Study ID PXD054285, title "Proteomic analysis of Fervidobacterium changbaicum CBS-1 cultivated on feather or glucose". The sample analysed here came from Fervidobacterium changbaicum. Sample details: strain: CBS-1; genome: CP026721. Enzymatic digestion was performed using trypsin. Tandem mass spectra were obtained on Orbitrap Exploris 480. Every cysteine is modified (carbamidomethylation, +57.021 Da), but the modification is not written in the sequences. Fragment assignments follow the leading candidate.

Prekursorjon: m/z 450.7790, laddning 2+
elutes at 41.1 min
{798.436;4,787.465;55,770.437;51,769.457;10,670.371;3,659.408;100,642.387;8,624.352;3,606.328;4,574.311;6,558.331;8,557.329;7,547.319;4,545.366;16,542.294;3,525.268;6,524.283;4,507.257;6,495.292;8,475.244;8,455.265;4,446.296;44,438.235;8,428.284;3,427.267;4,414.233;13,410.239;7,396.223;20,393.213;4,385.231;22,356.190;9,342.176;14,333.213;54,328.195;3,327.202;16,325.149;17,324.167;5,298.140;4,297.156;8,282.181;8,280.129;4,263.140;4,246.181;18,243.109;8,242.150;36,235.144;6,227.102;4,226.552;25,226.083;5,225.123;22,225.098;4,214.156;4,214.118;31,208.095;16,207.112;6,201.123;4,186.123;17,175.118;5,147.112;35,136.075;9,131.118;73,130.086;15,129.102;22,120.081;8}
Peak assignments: y1-H2O at 129.102 | y1-NH3 at 130.086 | y1 at 147.112 | internal-NV-CO at 186.123 | internal-LS at 201.123 | internal-NV at 214.118 | a2 at 214.156 | b2-NH3 at 225.123 | b2 at 242.150 | internal-QN at 243.109 | y2 at 246.181 | internal-NVL at 327.202 | a3 at 328.195 | y3 at 333.213 | internal-QNV at 342.176 | b3 at 356.190 | y7-H2O++ at 385.231 | internal-NVLS at 414.233 | a4 at 427.267 | y4-H2O at 428.284 | b4-NH3 at 438.235 | y4 at 446.296 | b4 at 455.265 | y5 at 545.366 | y6-NH3 at 642.387 | y6 at 659.408 | y7-H2O at 769.457 | y7-NH3 at 770.437 | y7 at 787.465
Candidate peptides:
1. IQNVLSVK	very high
Formula: C40H73N11O12
Monoisotopic mass: 899.5440 Da
Backbone bonds with an ion: 7 of 7
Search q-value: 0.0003
Organism: Fervidobacterium changbaicum
Neutral mass: 899.543 Da
Residues whose order the peaks leave open: none